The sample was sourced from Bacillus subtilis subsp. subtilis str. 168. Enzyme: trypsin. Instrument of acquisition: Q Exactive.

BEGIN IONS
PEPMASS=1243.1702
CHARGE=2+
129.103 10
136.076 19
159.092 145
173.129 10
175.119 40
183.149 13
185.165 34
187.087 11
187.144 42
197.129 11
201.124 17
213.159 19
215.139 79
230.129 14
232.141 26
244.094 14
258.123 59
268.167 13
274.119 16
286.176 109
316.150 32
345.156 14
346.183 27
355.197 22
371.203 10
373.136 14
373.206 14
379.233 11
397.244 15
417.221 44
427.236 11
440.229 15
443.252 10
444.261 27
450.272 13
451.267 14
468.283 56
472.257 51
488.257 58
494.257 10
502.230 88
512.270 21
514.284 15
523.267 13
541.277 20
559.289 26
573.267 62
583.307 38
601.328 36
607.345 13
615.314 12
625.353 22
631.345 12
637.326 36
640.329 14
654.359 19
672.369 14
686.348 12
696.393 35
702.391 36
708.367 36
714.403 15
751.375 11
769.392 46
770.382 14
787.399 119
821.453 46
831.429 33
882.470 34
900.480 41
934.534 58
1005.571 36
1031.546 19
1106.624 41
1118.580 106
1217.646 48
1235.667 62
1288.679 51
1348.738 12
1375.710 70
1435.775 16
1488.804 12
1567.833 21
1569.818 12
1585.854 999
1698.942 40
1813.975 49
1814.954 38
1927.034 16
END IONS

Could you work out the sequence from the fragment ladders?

The neutral mass calculated from the precursor m/z 1243.1702 and charge 2+ is 2484.326 Da.

In the y series, reading runs from the C-terminus and begins at water plus a proton (19.018):
y1 175.119: +156.101 = R
y2 232.141: +57.022 = G
y3 346.183: +114.042 = N
y4 417.221: +71.038 = A
y5 488.257: +71.036 = A
y7 702.391: +214.134 = a gap that could be L/I + T
y8 831.429: +129.038 = E
y10 1031.546: +200.117 = a gap that could be L/I + S, or T + V
y11 1118.580: +87.034 = S
y12 1217.646: +99.066 = V
y13 1288.679: +71.033 = A
y14 1375.710: +87.031 = S
y15 1488.804: +113.094 = L/I
y16 1585.854: +97.050 = P
y17 1698.942: +113.088 = L/I
y18 1813.975: +115.033 = D
Subtract the last y ion from the whole peptide (MH+): 671.36 = an unassigned stretch

Starting from a proton (1.007), the b series reads from the N-terminus:
b2 215.139: +214.132 = a gap that could be L/I + T
b3 286.176: +71.037 = A
b4 472.257: +186.081 = W
b5 559.289: +87.032 = S
b6 672.369: +113.080 = L/I
b7 787.399: +115.030 = D
b8 900.480: +113.081 = L/I

Sequence with mass gaps: [gap 214.132]AWSLDLPLSAVS[gap 200.117]E[gap 214.134]AANGR. L = Leu or Ile.

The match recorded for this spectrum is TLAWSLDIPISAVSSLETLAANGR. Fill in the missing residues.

214.132 Da is TL, whose residues add up to 214.132.
200.117 Da is SL, whose residues add up to 200.116.
214.134 Da is TL, whose residues add up to 214.132.
The peptide's calculated mass is 2484.322 Da.

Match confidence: near certain, 99%
Peaks accounted for: 1585.854 [y16], 159.092 [imm W], 787.399 [b7], 286.176 [b3], 1118.580 [y11], 502.230 [internal WSLD], 215.139 [b2], 1375.710 [y14], 258.123 [internal AW], 488.257 [y5], 468.283 [internal PISAV], 472.257 [b4], 1288.679 [y13], 1813.975 [y18], 1217.646 [y12], 769.392 [b7-H2O], 417.221 [y4], 187.144 [a2], 900.480 [b8], 1698.942 [y17], 175.119 [y1], 702.391 [y7], 882.470 [b8-H2O], 831.429 [y8], 316.150 [internal SLD], 346.183 [y3], 444.261 [a4], 559.289 [b5], 232.141 [y2], 1567.833 [y16-H2O], 541.277 [b5-H2O], 1031.546 [y10], 654.359 [b6-H2O], 201.124 [internal SL], 274.119 [internal WS], 1927.034 [y19], 230.129 [internal AW-CO], 345.156 [internal AWS], 672.369 [b6], 268.167 [b3-H2O], 1488.804 [y15], 197.129 [b2-H2O], 173.129 [internal SL-CO]